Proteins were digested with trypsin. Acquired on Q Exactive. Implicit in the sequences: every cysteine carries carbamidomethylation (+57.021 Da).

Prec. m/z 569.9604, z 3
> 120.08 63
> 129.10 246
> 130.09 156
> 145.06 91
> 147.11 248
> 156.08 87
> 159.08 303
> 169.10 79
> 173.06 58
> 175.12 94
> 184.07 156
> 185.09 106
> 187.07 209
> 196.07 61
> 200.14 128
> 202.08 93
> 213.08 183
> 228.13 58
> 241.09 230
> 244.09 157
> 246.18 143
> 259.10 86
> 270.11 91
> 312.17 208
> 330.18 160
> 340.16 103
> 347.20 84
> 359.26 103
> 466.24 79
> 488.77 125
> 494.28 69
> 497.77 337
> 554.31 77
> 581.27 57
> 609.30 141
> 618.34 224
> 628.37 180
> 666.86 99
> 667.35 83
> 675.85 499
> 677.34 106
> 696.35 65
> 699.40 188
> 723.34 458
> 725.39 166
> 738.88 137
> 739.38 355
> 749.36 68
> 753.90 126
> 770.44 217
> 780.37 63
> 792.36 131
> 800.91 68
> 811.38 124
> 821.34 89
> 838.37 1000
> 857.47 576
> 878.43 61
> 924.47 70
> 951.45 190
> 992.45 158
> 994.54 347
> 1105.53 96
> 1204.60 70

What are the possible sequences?
GGSGVDGAIHSAAGPDLVK 99%

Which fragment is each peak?
  857.47 y9
  675.85 y14^2+
  994.54 y10
  497.77 y10^2+
  159.08 SA internal
  147.11 y1
  129.10 y1-H2O
  241.09 b4-H2O
  618.34 y13^2+
  770.44 y8
  699.40 y7
  628.37 y6
  725.39 y15^2+
  244.09 DGA internal
  184.07 b3-H2O
  130.09 y1-NH3
  246.18 y2
  753.90 y16^2+
  488.77 y10-H2O^2+
  359.26 y3
  340.16 b5-H2O
  666.86 y14-H2O^2+
  202.08 b3
  270.11 GPD internal
  145.06 GS internal
  259.10 b4
  667.35 y14-NH3^2+
  554.31 y11^2+
  173.06 DG internal

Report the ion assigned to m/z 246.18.
What appears at m/z 246.18 is y2, namely the last 2 residues (VK), charge 1+.